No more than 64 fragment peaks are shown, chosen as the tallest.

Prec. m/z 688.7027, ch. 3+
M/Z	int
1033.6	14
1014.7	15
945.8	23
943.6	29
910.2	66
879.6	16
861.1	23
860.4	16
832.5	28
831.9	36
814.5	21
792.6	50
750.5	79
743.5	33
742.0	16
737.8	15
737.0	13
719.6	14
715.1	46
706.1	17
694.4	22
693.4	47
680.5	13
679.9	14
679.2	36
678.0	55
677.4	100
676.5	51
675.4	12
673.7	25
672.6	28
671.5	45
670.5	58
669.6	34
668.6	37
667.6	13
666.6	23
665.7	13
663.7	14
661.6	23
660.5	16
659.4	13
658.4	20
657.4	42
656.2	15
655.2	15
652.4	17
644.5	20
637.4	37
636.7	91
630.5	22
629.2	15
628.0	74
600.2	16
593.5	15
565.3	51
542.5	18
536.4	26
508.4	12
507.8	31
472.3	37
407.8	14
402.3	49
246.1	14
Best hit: [TMT6plex]-TN[Deamidated]ALLAEAGNSVGAYGVAR (strong)
PTMs: a TMT 6/10/11-plex tag on the N-terminus and deamidation on N2 | Chemical formula: C86[13C]4H147N24[15N]O30 | Calculated mass: 2063.0850 Da | From protein: N-acetyl-gamma-glutamyl-phosphate reductase (argC, Q31NA6) | Position in protein: 195-213 | Species: Synechococcus elongatus | Order not shown by the fragments: T1-L4
Labelled peaks:
* 246.1 = y2
* 402.3 = y4
* 536.4 = b9^2
* 565.3 = y5
* 593.5 = b10^2
* 628.0 = b11-H2O^2
* 630.5 = b4
* 636.7 = b11^2
* 661.6 = y14^2
* 675.4 = y7-H2O
* 677.4 = b12-H2O^2
* 693.4 = y7
* 694.4 = y7 13C
* 706.1 = b13-H2O^2
* 715.1 = b13^2
* 743.5 = b5
* 750.5 = b14^2
* 792.6 = y8
* 814.5 = b6
* 831.9 = b15^2
* 860.4 = b16^2
* 879.6 = y9
* 910.2 = b17^2
* 943.6 = b7
* 945.8 = b18^2
* 1014.7 = b8
* 1033.6 = y11-NH3

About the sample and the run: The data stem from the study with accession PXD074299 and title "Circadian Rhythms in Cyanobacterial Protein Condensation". Biological source: Synechococcus elongatus PCC 7942 = FACHB-805. Sample details: strain: PCC 7942; time: dawn; extract: insoluble pellet fraction. Proteins were proteolysed with trypsin. For these measurements the instrument was Orbitrap Fusion Lumos and fragmentation was done by CID. Fragments were measured at unit resolution, so match them within 0.5 m/z.